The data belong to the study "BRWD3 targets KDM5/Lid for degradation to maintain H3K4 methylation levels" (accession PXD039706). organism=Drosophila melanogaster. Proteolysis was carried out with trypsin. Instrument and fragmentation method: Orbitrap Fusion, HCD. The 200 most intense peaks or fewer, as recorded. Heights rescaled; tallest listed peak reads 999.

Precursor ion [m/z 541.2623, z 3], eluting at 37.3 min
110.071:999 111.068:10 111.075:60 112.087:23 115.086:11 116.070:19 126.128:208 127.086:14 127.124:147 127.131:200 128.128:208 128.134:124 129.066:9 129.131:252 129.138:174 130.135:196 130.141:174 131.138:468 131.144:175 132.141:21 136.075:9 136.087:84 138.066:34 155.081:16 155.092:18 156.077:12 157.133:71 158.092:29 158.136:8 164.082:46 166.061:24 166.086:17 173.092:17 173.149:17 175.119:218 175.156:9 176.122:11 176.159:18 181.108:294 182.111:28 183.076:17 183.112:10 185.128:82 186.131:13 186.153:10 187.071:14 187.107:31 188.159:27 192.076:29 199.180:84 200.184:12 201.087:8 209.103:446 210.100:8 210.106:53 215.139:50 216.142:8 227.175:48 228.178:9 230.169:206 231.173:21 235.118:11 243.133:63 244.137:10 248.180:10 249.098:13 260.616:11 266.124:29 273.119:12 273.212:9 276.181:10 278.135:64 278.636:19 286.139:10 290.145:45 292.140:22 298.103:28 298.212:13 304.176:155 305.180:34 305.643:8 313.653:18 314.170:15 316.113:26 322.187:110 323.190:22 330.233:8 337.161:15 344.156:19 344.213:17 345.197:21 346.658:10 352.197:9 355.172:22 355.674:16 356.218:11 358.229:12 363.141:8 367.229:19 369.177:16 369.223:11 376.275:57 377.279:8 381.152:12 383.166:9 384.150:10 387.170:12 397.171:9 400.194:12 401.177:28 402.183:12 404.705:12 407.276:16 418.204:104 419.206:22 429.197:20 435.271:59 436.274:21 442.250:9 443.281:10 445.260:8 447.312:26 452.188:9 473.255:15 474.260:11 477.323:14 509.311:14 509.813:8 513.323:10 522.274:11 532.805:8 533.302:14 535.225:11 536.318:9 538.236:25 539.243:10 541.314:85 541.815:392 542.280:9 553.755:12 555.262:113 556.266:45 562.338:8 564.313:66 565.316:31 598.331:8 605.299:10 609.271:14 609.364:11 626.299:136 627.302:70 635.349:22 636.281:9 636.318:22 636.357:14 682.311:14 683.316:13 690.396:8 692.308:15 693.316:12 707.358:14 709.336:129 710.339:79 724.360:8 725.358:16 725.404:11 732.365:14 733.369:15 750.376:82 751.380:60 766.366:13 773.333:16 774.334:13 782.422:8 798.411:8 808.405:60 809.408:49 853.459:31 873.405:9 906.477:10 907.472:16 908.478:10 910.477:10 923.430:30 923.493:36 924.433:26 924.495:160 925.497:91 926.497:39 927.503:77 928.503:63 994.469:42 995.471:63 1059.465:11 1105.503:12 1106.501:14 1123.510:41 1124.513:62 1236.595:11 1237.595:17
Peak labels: y_1 = 175.119 | y_2 = 290.145 | y_3 = 418.204 | y_4 = 555.262 | y_4++ = 278.135 | y_5 = 626.299 | y_5++ = 313.653 | y_6 = 773.333 | y_6++ = 387.170 | b_2 = 209.103 | b_3 = 322.187 | b_4 = 435.271 | b_5 = 564.313 | b_6 = 635.349 | b_7 = 750.376 | y_1-NH3 = 158.092 | y_2-NH3 = 273.119 | y_3-H2O = 400.194 | y_3-NH3 = 401.177 | y_4-NH3 = 538.236 | y_5-NH3 = 609.271 | y_6-CH4SO = 709.336 | y_6-CH4SO++ = 355.172 | y_7-CH4SO = 808.405 | y_8-CH4SO = 923.430 | y_9-CH4SO = 994.469 | y_10-CH4SO = 1123.510 | y_11-CH4SO = 1236.595 | b_3-H2O = 304.176 | b_7-H2O = 732.365 | a_2 = 181.108 | a_4 = 407.276 | a_5 = 536.318 | int. AL-CO = 157.133 | int. EA-CO = 173.092 | int. EA-H2O = 183.076 | int. AL = 185.128 | int. AD = 187.071 | int. LL-CO = 199.180 | int. EA = 201.087 | int. LE-CO = 215.139 | int. LL = 227.175 | int. LE = 243.133 | int. HQ = 266.124 | int. ADV = 286.139 | int. EAD-H2O = 298.103 | int. ALL = 298.212 | int. LEA = 314.170 | int. EAD = 316.113 | int. AHQ = 337.161 | int. LLE = 356.218 | int. HQD = 381.152 | int. LEAD = 429.197 | int. AHQD = 452.188 | imm(H) = 110.071 | imm(R-NH3) = 112.087 | reporter = 126.128 | reporter = 127.124 | reporter = 127.131 | reporter = 128.128 | reporter = 128.134 | reporter = 129.131 | reporter = 129.138 | reporter = 130.135 | reporter = 130.141 | reporter = 131.138 | reporter = 131.144 | imm(H) isotope = 111.075 | reporter isotope = 132.141 | int. AL-CO isotope = 158.136 | y_1 isotope = 176.122 | a_2 isotope = 182.111 | int. AL isotope = 186.131 | int. LL-CO isotope = 200.184 | b_2 isotope = 210.106 | int. LE-CO isotope = 216.142 | int. LL isotope = 228.178 | int. LE isotope = 244.137 | y_4++ isotope = 278.636 | b_3-H2O isotope = 305.180 | b_3 isotope = 323.190 | y_6-CH4SO++ isotope = 355.674 | y_3-NH3 isotope = 402.183 | y_3 isotope = 419.206 | b_4 isotope = 436.274 | y_4-NH3 isotope = 539.243 | y_4 isotope = 556.266 | b_5 isotope = 565.316 | y_5 isotope = 627.302 | b_6 isotope = 636.357 | y_6-CH4SO isotope = 710.339 | b_7 isotope = 751.380 | y_6 isotope = 774.334 | y_7-CH4SO isotope = 809.408 | y_8-CH4SO isotope = 924.433
Peptide: HALLEADVM[Oxidation]AHQDR 99%
Mods: oxidation on M9
Molecular formula: C67H108N22O23S
Theoretical neutral mass: 1620.7678 Da
Precursor mass error: -1.7 ppm
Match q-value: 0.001
Source protein: Spectrin alpha chain (alpha-Spec, P13395)
Protein positions: 723-736
Stretches of unproven order: H1-A2